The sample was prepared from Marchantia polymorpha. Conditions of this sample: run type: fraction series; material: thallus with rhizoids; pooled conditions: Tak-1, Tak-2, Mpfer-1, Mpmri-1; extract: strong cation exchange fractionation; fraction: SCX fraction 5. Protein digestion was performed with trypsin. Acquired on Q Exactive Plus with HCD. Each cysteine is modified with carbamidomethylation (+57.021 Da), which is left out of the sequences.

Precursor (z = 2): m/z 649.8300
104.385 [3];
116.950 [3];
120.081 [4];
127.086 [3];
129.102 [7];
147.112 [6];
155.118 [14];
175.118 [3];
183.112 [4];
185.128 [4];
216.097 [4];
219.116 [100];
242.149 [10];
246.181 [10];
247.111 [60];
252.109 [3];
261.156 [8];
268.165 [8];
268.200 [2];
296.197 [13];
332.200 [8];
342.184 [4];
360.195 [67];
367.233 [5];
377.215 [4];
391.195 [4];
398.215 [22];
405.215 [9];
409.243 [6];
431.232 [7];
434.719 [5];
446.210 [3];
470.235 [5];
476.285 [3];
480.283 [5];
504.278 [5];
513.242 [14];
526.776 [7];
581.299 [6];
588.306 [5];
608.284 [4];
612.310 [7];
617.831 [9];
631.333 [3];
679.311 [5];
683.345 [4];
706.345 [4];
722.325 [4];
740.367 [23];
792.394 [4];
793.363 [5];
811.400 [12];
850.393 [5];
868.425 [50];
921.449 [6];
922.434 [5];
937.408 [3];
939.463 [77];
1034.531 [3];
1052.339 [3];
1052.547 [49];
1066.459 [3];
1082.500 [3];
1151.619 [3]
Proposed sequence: M[+15.9949]VIAGAGAVDHNK - 0.99
From protein: mitochondrial processing peptidase (AXG93_3873s1270, A0A176VI01)
Location: 240-252
Species: Marchantia polymorpha
Peak annotations:
a2: 219.116
y10: 939.463
b3: 360.195
b2: 247.111
y9: 868.425
y11: 1052.547
y7: 740.367
y3: 398.215
y4: 513.242
b3-CH4SO: 296.197
y8: 811.400
int(IAG): 242.149
prec-CH4SO^2: 617.831
y2: 261.156
a3: 332.200
y11^2: 526.776
b4: 431.232
y5: 612.310
y1-H2O: 129.102
y1: 147.112
y10-H2O: 921.449
b4-CH4SO: 367.233
y10^2: 470.235
y10-NH3: 922.434
y9^2: 434.719
y6: 683.345
b2-CH4SO: 183.112
int(IA): 185.128
y11-H2O: 1034.531
int(HN): 252.109
y12: 1151.619